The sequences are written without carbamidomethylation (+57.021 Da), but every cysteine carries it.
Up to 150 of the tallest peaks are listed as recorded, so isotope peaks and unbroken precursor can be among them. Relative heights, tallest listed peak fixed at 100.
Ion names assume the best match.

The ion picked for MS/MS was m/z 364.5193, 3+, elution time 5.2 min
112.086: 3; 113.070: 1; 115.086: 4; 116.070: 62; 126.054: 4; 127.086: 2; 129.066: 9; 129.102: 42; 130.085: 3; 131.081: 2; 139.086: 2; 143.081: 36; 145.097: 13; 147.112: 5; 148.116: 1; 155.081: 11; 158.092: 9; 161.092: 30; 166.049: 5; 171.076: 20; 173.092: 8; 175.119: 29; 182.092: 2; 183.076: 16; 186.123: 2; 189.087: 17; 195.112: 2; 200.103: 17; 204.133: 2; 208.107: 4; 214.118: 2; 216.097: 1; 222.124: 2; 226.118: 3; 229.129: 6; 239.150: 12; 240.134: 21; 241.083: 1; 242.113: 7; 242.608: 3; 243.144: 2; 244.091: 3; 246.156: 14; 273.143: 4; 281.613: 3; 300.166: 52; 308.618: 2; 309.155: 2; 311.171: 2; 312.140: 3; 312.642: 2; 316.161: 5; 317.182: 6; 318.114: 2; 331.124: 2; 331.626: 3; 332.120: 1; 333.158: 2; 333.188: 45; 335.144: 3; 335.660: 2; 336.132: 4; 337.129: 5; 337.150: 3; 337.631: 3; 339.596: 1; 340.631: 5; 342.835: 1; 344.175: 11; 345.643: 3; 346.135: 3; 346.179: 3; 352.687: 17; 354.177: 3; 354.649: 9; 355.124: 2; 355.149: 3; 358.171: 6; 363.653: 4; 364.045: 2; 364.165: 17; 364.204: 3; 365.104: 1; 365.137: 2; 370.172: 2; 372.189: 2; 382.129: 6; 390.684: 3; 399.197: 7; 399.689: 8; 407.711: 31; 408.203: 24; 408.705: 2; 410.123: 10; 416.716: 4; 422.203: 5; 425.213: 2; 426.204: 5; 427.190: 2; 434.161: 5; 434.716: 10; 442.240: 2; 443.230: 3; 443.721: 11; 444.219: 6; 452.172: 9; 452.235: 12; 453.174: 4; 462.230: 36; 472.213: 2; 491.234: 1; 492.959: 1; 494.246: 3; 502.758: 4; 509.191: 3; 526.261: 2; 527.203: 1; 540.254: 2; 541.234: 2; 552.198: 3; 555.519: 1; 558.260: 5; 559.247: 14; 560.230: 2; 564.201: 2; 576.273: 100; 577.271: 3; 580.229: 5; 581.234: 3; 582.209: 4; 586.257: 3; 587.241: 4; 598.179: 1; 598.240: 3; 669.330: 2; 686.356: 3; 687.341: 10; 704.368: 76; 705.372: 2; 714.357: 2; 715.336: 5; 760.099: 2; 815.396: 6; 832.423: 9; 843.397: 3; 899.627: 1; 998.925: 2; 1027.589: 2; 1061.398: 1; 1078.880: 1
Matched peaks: 112.086 (R-NH3 immonium); 145.097 (TA-CO internal); 155.081 (TA-H2O internal); 158.092 (y1-NH3); 161.092 (a2); 171.076 (b2-H2O); 173.092 (TA internal); 175.119 (y1); 189.087 (b2); 200.103 (AQ internal); 216.097 (NE-CO internal); 229.129 (y2-NH3); 242.113 (b3-H2O); 243.144 (KN internal); 244.091 (NE internal); 246.156 (y2); 316.161 (y3-NH3); 331.124 (NES internal); 333.188 (y3); 344.175 (y6-NH3++); 352.687 (y6++); 354.177 (KNE-H2O internal); 370.172 (b4-H2O); 372.189 (KNE internal); 407.711 (y7-H2O++); 408.203 (y7-NH3++); 408.705 (y7-NH3++ iso1); 416.716 (y7++); 442.240 (AQKN internal); 443.230 (y8-H2O++); 443.721 (y8-NH3++); 444.219 (y4-H2O); 452.235 (y8++); 462.230 (y4); 494.246 (y9-NH3++); 502.758 (y9++); 558.260 (y5-H2O); 559.247 (y5-NH3); 576.273 (y5); 577.271 (y5 iso1); 686.356 (y6-H2O); 687.341 (y6-NH3); 704.368 (y6); 705.372 (y6 iso1); 815.396 (y7-NH3); 832.423 (y7)
Best hit: STAQKNESAR (near certain, 99%)
Mods: none | Theoretical neutral mass: 1090.5367 Da | Intensity explained: 53% | Backbone bonds with an ion: 9 of 9 | Protein match: Myosin-11 (MYH11, P35749) | Residues: 1778-1787 | Precursor neutral mass: 1090.536 Da | Residues whose order the peaks leave open: none

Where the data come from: Sampled organism(s): Homo sapiens. Experimental condition: clinical group: histologically normal; time: adult; material: gallbladder; extract: basic reversed-phase peptide fractionation; method: basic reversed-phase fractionation, LTQ Orbitrap Elite; fraction: 07. The proteins underwent trypsin digestion. Fragmentation was done with HCD.